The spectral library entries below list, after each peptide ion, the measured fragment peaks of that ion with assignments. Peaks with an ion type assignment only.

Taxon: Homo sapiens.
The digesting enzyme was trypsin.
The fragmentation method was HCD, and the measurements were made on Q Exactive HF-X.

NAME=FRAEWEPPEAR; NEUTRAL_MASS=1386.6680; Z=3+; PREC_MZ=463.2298
# m/z, Rel. Int., assignment
102.055, 38.49, immonium E
120.081, 72.75, immonium F
159.091, 35.05, immonium W
175.119, 80.86, y1
246.156, 21.83, y2
285.155, 100.00, y5++
472.249, 49.59, y4
504.254, 27.66, b4
569.303, 58.65, y5
690.330, 29.16, b5
819.373, 27.13, b6
Confidence in the match: 0.99

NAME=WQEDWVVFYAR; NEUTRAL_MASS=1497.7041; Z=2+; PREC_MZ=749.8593
# m/z, Rel. Int., assignment
120.081, 43.51, immonium F
136.075, 25.85, immonium Y
159.091, 100.00, immonium W
175.119, 23.88, y1
246.156, 7.95, y2
298.117, 32.23, b2-NH3
315.143, 22.18, b2
409.221, 12.96, y3
542.183, 7.83, b4-NH3
556.287, 26.25, y4
647.814, 7.67, y10-H2O++
655.357, 36.47, y5
754.426, 30.44, y6
940.498, 29.05, y7
1055.528, 22.80, y8
1184.570, 56.64, y9
1295.599, 18.30, y10-NH3
1312.621, 8.49, y10
Confidence in the match: 0.99

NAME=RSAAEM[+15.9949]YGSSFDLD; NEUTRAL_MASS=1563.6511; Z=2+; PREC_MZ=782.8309
# m/z, Rel. Int., assignment
120.081, 100.00, immonium F
136.076, 68.02, immonium Y
229.118, 43.67, y2-H2O
247.128, 53.95, y2
350.134, 50.32, int. SFD
441.689, 33.04, b8++
515.254, 34.60, b5
662.291, 41.57, b6
797.361, 20.83, a7
825.354, 46.85, b7
882.373, 41.13, b8
969.404, 39.60, b9
1056.433, 23.23, b10
1318.532, 73.51, b12
Confidence in the match: 0.99